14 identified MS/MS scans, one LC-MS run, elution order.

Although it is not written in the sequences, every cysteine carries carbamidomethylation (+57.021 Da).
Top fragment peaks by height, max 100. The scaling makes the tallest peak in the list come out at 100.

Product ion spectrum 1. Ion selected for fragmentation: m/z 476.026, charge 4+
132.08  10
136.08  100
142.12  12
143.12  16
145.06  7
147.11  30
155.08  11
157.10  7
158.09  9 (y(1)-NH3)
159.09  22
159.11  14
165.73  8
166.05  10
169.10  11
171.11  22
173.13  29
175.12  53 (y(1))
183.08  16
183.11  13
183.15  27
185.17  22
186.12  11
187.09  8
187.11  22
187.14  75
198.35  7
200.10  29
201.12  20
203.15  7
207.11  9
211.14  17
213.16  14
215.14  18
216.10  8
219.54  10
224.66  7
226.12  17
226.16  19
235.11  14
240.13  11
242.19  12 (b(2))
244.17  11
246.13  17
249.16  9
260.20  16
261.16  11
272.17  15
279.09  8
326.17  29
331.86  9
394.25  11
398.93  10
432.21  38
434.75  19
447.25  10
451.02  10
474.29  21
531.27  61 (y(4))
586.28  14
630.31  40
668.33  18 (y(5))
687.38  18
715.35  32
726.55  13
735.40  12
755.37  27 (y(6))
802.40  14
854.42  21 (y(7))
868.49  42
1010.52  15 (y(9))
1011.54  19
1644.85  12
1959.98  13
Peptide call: IKPKPIDVGVVSHPMQR
Estimated probability: 90%
Theoretical neutral mass: 1900.0717 Da | Explained intensity: 15% | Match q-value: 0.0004 | Neutral mass: 1900.075 Da

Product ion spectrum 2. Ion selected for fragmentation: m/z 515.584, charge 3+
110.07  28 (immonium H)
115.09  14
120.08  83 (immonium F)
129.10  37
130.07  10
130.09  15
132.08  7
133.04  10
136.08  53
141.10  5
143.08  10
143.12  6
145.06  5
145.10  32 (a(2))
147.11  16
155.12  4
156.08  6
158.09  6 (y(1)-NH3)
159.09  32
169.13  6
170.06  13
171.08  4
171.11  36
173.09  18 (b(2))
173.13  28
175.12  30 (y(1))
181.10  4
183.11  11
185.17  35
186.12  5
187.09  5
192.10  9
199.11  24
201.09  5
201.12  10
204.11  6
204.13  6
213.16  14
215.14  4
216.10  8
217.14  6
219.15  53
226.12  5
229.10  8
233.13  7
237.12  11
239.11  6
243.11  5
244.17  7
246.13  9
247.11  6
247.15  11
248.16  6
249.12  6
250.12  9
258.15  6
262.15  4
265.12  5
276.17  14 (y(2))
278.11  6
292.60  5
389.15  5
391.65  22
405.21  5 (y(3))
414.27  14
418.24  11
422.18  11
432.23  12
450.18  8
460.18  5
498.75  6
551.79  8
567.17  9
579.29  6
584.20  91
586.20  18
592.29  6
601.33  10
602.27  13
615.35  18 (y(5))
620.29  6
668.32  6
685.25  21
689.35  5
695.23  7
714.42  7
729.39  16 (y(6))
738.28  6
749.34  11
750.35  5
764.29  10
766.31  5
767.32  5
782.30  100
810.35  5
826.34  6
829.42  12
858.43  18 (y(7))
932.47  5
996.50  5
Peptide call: TAEFTHENPLETR
Estimated probability: 99%
Theoretical neutral mass: 1543.7267 Da | Explained intensity: 19% | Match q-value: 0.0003 | Neutral mass: 1543.730 Da

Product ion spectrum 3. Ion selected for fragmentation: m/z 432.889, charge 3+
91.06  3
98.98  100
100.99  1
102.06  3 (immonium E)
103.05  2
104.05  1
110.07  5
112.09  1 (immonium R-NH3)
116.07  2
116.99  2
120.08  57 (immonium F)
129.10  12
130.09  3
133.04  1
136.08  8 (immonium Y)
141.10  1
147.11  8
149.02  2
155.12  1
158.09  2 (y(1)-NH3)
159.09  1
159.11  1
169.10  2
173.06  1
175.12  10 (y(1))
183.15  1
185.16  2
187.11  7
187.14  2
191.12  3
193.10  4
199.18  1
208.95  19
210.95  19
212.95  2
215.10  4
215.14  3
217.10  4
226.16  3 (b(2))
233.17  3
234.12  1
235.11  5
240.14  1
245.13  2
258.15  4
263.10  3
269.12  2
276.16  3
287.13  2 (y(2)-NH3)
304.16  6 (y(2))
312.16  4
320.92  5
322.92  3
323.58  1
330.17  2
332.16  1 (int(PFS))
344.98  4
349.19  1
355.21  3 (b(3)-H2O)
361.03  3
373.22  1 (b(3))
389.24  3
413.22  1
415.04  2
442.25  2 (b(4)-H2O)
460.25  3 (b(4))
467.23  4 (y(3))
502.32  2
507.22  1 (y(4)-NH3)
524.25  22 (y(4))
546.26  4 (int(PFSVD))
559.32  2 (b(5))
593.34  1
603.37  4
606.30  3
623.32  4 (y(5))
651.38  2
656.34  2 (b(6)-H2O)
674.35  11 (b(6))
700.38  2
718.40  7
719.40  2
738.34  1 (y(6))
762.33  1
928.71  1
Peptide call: KPFSVDVGYER
Estimated probability: 99%
Theoretical neutral mass: 1295.6510 Da | Explained intensity: 34% | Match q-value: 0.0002 | Neutral mass: 1295.645 Da

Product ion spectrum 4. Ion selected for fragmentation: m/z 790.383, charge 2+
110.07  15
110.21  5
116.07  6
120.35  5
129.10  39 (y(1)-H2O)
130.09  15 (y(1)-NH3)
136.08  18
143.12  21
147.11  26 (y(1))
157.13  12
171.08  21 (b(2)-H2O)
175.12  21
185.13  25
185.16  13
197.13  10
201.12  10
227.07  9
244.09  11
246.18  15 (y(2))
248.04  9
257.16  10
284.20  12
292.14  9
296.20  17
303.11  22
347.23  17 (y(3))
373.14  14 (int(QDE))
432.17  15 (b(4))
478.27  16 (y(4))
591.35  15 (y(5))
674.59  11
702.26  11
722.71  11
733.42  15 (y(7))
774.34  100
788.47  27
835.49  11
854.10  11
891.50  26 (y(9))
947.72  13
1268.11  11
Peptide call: STQDEQGTAALMTVK
Estimated probability: 99%
Theoretical neutral mass: 1578.7559 Da | Explained intensity: 33% | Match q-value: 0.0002 | Neutral mass: 1578.751 Da

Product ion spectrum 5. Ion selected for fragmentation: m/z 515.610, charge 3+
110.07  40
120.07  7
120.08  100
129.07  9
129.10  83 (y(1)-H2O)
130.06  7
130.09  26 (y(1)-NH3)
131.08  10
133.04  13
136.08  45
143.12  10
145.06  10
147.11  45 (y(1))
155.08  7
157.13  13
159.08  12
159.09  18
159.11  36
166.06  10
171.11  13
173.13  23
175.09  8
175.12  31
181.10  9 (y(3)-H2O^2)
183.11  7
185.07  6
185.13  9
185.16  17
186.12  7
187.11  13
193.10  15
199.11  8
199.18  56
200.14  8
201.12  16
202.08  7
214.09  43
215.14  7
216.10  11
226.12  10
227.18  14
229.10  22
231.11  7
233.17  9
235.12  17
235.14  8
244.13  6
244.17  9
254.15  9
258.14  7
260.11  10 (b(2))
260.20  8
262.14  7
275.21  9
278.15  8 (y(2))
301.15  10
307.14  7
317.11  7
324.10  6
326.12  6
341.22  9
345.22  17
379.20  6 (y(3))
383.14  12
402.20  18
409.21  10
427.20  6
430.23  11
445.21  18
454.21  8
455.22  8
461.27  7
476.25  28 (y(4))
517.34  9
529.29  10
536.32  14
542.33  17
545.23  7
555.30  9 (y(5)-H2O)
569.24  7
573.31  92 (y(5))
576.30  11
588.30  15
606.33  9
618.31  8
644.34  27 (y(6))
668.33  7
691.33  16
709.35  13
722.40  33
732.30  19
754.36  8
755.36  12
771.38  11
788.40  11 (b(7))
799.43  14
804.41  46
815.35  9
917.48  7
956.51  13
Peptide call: MQKEISALAPPTMK
Estimated probability: 99%
Theoretical neutral mass: 1543.8102 Da | Explained intensity: 22% | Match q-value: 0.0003 | Neutral mass: 1543.808 Da

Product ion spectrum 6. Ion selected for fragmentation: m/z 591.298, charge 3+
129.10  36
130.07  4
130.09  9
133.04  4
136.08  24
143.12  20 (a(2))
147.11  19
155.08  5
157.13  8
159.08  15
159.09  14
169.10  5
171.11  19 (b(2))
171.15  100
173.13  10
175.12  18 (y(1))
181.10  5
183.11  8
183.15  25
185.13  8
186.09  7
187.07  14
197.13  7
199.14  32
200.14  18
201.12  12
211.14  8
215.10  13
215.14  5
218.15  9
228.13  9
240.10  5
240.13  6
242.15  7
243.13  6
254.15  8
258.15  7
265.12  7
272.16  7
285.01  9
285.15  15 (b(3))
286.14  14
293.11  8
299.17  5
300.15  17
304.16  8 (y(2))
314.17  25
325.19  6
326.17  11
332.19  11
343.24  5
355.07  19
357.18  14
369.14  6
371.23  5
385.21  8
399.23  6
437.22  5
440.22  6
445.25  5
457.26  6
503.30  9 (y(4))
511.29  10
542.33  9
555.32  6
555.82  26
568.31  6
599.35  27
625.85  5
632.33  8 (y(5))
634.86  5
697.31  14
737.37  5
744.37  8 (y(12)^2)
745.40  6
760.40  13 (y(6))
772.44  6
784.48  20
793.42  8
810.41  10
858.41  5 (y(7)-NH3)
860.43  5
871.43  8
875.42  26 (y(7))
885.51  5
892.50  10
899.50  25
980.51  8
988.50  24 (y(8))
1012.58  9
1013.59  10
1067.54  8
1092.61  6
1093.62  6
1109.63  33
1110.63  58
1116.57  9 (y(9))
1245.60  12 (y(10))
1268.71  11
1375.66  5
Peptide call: VANLEEQLDQEAKER
Estimated probability: 99%
Theoretical neutral mass: 1770.8748 Da | Explained intensity: 15% | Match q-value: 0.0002 | Neutral mass: 1770.872 Da
Likely co-fragmented peptide: ISGLIYEETR (2+), giving b(2) 201.12, b(3) 258.15, b(4) 371.23, y(5) 697.31, y(6) 810.41, y(8) 980.51, y(9) 1067.54

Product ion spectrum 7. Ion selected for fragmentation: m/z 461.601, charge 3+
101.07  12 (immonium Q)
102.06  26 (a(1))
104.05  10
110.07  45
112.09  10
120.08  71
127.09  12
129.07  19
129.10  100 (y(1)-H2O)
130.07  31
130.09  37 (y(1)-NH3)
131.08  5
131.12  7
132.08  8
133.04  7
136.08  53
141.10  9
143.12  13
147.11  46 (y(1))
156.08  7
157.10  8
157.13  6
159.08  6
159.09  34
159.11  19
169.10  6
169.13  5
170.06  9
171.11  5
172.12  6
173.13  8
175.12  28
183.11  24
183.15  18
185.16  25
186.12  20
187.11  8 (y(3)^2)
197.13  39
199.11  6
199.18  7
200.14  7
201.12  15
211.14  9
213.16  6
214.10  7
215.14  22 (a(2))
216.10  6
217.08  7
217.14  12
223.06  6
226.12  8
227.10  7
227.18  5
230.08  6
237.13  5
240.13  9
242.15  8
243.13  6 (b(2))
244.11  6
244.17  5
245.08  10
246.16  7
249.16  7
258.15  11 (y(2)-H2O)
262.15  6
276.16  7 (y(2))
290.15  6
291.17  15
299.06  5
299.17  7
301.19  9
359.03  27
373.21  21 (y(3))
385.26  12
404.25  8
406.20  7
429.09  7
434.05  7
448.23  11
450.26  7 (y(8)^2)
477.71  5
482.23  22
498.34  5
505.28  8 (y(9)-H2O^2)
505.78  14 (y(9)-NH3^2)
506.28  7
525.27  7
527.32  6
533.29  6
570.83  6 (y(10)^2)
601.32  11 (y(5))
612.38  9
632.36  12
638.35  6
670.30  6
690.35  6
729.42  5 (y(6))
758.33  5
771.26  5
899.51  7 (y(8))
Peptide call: EIIQGLKDLPEK
Estimated probability: 99%
Theoretical neutral mass: 1381.7817 Da | Explained intensity: 27% | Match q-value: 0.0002 | Neutral mass: 1381.781 Da

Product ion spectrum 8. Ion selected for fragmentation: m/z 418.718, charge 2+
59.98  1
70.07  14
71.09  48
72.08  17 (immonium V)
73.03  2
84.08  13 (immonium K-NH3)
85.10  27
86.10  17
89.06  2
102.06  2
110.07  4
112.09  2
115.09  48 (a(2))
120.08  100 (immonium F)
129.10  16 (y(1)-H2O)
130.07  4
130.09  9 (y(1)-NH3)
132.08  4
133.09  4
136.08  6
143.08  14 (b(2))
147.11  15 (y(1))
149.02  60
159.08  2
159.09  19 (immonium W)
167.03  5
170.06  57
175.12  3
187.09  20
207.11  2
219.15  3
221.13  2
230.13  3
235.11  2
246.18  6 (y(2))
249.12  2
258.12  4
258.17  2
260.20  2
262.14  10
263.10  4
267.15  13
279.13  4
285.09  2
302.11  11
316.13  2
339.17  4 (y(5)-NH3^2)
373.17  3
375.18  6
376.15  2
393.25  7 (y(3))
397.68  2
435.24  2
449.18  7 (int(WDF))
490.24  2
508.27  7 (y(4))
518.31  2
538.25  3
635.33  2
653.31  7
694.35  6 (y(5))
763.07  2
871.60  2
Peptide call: AAWDFVK
Estimated probability: 99%
Theoretical neutral mass: 835.4228 Da | Explained intensity: 43% | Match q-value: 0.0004 | Neutral mass: 835.421 Da

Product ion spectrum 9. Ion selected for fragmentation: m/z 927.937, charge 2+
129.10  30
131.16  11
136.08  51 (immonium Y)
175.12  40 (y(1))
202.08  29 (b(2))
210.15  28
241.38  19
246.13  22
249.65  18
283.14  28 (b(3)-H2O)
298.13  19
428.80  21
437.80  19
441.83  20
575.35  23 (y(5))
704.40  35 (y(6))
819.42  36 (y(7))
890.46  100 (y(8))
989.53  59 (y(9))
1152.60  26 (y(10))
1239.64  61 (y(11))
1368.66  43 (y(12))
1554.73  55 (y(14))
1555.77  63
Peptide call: NSVGEESYVADEIVTSR
Estimated probability: 99%
Theoretical neutral mass: 1853.8643 Da | Explained intensity: 68% | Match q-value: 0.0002 | Neutral mass: 1853.859 Da

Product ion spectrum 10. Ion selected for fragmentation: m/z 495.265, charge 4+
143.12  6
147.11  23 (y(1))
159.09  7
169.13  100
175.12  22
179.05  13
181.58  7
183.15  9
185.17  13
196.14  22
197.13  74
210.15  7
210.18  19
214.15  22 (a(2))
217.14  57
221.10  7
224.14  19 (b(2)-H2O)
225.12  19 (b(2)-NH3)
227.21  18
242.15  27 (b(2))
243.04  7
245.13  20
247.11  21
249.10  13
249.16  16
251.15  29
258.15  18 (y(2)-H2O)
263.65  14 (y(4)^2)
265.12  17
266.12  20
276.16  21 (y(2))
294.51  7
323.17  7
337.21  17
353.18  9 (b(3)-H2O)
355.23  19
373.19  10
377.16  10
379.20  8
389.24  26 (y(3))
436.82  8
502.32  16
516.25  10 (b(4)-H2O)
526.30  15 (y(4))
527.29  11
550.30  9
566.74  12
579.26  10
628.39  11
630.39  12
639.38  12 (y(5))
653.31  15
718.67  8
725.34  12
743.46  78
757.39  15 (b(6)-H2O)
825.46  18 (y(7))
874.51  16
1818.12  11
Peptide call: QLEYLQHQLADLHLEK
Estimated probability: 90%
Theoretical neutral mass: 1977.0320 Da | Explained intensity: 24% | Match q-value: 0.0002 | Neutral mass: 1977.031 Da
Likely co-fragmented peptide: LMLQLLEK (2+), giving b(2) 245.13, y(4) 502.32, y(5) 630.39, y(6) 743.46, y(7) 874.51

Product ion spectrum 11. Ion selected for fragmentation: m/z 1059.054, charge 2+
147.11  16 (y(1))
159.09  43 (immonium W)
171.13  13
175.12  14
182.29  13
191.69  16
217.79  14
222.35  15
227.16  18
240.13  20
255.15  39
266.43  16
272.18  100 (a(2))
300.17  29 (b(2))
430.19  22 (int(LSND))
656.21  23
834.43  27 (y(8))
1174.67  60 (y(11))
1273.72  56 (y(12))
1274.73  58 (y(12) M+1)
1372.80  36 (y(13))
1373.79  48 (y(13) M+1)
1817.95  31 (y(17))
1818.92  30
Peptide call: WLSNDEVVALRPGVSFAEK
Estimated probability: 90%
Theoretical neutral mass: 2116.0953 Da | Explained intensity: 69% | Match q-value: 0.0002 | Neutral mass: 2116.093 Da

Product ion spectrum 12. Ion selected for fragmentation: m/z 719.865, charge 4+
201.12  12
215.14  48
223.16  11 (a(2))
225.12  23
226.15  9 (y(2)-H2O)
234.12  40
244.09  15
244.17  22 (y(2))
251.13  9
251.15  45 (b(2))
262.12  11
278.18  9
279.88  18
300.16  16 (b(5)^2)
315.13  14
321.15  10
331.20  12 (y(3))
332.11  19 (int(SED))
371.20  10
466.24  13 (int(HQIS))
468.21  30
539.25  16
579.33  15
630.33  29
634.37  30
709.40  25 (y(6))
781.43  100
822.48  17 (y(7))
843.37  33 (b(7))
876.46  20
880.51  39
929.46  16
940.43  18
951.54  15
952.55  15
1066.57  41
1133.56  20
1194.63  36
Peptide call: IHNFSEDIKDSEVYTYLLHQISPK
Estimated probability: 90%
Theoretical neutral mass: 2875.4392 Da | Explained intensity: 25% | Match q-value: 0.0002 | Neutral mass: 2875.431 Da
Likely co-fragmented peptide: ELGADAVFAFQLR (2+), giving y(5) 634.37, y(6) 781.43, y(7) 880.51, y(8) 951.54, y(9) 1066.57, y(11) 1194.63

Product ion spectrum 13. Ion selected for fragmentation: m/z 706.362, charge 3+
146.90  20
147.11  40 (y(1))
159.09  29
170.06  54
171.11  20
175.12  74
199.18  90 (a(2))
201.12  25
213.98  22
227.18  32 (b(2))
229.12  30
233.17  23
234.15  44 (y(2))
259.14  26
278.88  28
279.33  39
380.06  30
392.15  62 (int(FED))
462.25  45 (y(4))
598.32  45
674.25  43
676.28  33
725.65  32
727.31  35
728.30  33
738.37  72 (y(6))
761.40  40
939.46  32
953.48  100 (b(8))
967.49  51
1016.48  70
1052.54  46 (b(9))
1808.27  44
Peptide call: ILDERPDNVVDIFEDISK
Estimated probability: 90%
Theoretical neutral mass: 2116.0688 Da | Explained intensity: 38% | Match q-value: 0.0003 | Neutral mass: 2116.064 Da

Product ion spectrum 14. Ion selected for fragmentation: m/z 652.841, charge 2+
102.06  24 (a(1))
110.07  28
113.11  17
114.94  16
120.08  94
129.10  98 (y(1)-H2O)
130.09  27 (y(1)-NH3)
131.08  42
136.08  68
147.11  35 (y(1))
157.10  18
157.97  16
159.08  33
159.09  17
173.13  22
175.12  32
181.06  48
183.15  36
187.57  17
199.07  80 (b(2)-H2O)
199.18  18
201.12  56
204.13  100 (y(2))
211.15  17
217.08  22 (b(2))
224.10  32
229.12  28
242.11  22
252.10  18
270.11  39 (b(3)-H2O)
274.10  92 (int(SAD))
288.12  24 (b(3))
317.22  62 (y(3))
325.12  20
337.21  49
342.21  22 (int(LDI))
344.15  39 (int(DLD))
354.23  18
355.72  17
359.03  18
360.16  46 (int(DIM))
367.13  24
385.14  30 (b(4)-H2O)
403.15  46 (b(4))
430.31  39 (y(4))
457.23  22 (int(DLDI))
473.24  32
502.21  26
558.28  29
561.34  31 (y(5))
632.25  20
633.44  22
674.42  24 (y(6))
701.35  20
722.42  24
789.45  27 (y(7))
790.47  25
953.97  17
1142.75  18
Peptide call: [Acetyl]-SSADLDIMLLGK
Estimated probability: 99%
Theoretical neutral mass: 1303.6694 Da | Explained intensity: 46% | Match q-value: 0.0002 | Neutral mass: 1303.667 Da

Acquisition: Source organism: Elysia crispata. For digestion, trypsin was used. Measured on Q Exactive (HCD).